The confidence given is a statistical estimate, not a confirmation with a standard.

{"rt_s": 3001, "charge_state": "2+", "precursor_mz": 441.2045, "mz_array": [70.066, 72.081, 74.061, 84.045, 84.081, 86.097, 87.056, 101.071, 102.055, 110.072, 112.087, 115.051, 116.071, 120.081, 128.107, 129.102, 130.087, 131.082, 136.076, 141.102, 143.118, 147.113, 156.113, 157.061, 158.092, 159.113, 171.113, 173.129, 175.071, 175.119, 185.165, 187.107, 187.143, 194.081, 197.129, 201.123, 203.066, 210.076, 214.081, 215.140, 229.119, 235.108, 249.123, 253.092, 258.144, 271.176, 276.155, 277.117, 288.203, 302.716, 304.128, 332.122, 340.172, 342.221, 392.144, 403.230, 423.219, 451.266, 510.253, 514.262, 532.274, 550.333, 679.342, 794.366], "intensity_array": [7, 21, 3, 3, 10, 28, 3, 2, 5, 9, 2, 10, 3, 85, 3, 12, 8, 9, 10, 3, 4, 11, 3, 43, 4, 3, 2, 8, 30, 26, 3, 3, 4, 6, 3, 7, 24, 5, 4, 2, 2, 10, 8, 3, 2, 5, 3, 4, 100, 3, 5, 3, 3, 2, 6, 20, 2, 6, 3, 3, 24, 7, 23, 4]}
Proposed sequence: SDFEDIR - very strong, 99%
Modifications: none; Bonds covered: 6 of 6; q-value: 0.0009; Measured neutral mass: 880.394 Da; Order not shown by the fragments: none
Fragment ions: {"84.05": "imm E-H2O", "86.10": "imm L/I", "102.06": "imm E", "112.09": "imm R-NH3", "120.08": "imm F", "158.09": "y1-NH3", "175.07": "a2", "175.12": "y1", "201.12": "int DI-CO", "203.07": "b2", "229.12": "int DI", "249.12": "int FE-CO", "271.18": "y2-NH3", "277.12": "int FE", "288.20": "y2", "332.12": "b3-H2O", "340.17": "y5(2+)", "392.14": "int DFE", "403.23": "y3", "514.26": "y4-H2O", "532.27": "y4", "679.34": "y5", "794.37": "y6"}

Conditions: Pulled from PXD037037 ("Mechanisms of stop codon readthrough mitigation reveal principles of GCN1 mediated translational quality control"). Species listed for the study: Caenorhabditis elegans and Homo sapiens. Digested with trypsin. Spectra from Q Exactive HF, fragmentation method HCD.